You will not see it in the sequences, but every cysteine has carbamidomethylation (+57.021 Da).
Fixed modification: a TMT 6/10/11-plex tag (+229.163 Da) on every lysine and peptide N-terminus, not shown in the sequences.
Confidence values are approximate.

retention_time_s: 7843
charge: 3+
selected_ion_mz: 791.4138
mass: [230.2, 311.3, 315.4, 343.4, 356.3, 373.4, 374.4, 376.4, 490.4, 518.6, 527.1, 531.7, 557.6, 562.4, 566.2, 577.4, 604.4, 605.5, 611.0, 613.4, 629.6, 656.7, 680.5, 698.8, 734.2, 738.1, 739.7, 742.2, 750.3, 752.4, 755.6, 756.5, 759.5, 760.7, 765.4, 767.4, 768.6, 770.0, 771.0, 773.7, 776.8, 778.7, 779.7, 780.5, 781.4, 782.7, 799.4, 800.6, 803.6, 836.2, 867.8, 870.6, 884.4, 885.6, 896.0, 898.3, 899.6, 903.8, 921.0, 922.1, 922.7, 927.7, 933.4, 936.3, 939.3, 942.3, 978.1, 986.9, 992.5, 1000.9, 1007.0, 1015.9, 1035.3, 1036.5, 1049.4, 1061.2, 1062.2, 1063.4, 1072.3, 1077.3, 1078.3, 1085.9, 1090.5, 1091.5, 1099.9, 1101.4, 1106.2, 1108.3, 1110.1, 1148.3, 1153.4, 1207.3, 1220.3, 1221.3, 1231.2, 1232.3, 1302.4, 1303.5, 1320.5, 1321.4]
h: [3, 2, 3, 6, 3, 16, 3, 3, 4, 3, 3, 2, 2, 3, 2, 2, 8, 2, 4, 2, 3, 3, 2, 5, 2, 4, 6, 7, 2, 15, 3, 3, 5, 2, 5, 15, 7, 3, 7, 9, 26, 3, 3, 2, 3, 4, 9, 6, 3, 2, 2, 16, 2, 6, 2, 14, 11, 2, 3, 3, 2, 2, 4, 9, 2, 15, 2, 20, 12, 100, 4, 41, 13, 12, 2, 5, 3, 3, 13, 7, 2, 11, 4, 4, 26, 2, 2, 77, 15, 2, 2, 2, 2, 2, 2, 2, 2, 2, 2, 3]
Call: LFNYMYSTAPRPSLEPTR
Confidence: very strong
Alternative assignments: none in contention
Modified residues: only the fixed ones | Formula: C105[13C]4H167N26[15N]O30S | Intensity explained: 38% | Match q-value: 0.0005 | Protein: [Pyruvate dehydrogenase (acetyl-transferring)] kinase isozyme 3, mitochondrial (PDK3, Q15120)
Fragment ions: 373.4: y3, 374.4: y3 isotope, 490.4: b2, 562.4: y10²⁺, 604.4: b3, 605.5: b3 isotope, 767.4: b4, 781.4: y7-H2O, 799.4: y7, 870.6: b13-H2O²⁺ or a5, 898.3: b5, 936.3: b14²⁺, 942.3: y16²⁺, 1000.9: b15²⁺, 1015.9: y17²⁺, 1099.9: b17²⁺

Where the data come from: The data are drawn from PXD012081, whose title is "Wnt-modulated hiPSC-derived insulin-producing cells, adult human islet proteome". The biological material was derived from Homo sapiens. Conditions of this sample: run type: fraction series; material: hiPSC-derived pancreatic endocrine cells and adult pancreatic islets (mixed in TMT pool); extract: basic pH reversed-phase peptide fraction. The digestion used trypsin. Note that the data were acquired on Orbitrap Fusion with CID fragmentation. The fragment scans are low resolution (about ±0.5 m/z).